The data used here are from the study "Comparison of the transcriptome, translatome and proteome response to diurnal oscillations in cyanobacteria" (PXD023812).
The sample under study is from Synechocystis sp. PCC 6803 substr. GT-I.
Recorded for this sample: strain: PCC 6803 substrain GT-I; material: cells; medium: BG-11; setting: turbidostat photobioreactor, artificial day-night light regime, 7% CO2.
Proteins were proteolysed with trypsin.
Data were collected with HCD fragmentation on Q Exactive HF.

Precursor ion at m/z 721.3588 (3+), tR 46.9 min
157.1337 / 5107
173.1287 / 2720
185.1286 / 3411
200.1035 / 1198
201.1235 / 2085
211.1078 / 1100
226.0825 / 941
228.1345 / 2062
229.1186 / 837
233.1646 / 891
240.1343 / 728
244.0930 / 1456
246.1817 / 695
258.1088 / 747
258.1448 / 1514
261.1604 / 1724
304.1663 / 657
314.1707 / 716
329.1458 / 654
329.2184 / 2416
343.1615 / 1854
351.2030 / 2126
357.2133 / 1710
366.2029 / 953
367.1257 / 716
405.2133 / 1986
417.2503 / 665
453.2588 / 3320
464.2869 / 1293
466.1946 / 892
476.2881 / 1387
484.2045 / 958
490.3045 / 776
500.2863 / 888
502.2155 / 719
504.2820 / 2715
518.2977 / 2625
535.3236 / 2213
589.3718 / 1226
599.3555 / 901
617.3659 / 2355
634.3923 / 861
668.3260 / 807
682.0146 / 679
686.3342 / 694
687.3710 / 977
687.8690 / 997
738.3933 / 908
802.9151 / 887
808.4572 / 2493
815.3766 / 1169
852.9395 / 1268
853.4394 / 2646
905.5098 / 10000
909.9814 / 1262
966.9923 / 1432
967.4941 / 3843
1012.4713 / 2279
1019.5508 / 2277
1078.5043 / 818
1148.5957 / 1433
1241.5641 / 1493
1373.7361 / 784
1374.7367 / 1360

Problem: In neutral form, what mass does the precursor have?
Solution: Mass (neutral) 2161.055 Da, computed as (m/z − 1.00728) × 3.

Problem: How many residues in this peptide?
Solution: It contains 21 residues.

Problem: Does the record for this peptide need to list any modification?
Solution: Yes, modified as follows: deamidation on N4.

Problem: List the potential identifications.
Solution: ALEN[Deamidated]GTVEAQENPSSVALGFK (probable, 95%)

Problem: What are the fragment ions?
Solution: a2 157.1337, internal TV-CO 173.1287, b2 185.1286, internal AQ 200.1035, internal TV 201.1235, internal VE-H2O 211.1078, internal EN-H2O 226.0825, internal VE 229.1186, internal GTV-H2O 240.1343, internal EN 244.0930, internal QE 258.1088, internal GTV 258.1448, b3 314.1707, internal EAQ 329.1458, y3 351.2030, y9++ 453.2588, y4 464.2869, y5-NH3 518.2977, y5 535.3236, y6-NH3 617.3659, y6 634.3923, b7-H2O 668.3260, b7 686.3342, y8 808.4572, b8 815.3766, y9 905.5098, y10 1019.5508, y11 1148.5957

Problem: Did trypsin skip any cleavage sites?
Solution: No missed cleavages.

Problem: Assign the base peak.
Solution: That peak, m/z 905.5098, is y9: the last 9 residues (PSSVALGFK), charge 1+.

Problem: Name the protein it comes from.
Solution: C4-dicarboxylase binding protein (dctP, P73589), residues 233 to 253.